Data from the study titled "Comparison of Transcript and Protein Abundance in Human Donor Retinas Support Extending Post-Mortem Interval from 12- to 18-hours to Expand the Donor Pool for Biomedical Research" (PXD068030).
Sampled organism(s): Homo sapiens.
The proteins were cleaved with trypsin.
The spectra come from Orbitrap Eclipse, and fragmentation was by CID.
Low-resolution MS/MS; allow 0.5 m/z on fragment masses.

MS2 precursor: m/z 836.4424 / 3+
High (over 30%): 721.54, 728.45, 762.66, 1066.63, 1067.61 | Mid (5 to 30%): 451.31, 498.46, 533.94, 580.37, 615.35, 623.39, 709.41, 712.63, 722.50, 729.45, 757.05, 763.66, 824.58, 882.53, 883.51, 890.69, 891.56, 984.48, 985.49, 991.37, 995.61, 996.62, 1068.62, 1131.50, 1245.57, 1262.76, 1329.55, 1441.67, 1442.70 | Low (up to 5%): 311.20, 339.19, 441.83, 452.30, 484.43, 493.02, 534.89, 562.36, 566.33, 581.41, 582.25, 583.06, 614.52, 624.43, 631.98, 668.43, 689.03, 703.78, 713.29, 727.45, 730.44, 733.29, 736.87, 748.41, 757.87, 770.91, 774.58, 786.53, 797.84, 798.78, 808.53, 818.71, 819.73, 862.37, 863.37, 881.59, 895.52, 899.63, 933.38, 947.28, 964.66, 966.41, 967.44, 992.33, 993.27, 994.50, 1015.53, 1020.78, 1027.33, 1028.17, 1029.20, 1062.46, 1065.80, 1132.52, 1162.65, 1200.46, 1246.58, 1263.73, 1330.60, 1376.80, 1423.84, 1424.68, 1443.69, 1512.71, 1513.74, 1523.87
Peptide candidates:
1. [TMTpro]-FYLPGLAPVNFC[Carbamidomethyl]DEEK[TMTpro]	0.99
Error: -0.4 ppm; Backbone bonds with an ion: 12 of 15; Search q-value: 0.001; Taxon: Homo sapiens; Observed mass: 2506.305 Da
Peaks accounted for: y1 = 451.31, y2 = 580.37, y3 = 709.41, y4 = 824.58, y5 = 984.48, y6 = 1131.50, y6^2 = 566.33, y7 = 1245.57, y9 = 1441.67, y9^2 = 721.54, y10 = 1512.71, y10^2 = 757.05, y13^2 = 890.69, b2 = 615.35, b3 = 728.45, b5 = 882.53, b6 = 995.61, b6^2 = 498.46, b7 = 1066.63, b7^2 = 533.94, b9 = 1262.76, b9^2 = 631.98, b10 = 1376.80, b10^2 = 689.03, b11 = 1523.87, b11^2 = 762.66, b14^2 = 964.66, y2-H2O = 562.36, y9-NH3 = 1424.68, y9-H2O^2 = 712.63, y2+i = 581.41, b3+i = 729.45, b5+i = 883.51, y5+i = 985.49, b6+i = 996.62, b7+i = 1067.61, y6+i = 1132.52, y7+i = 1246.58, b9+i = 1263.73, y9+i = 1442.70, y10+i = 1513.74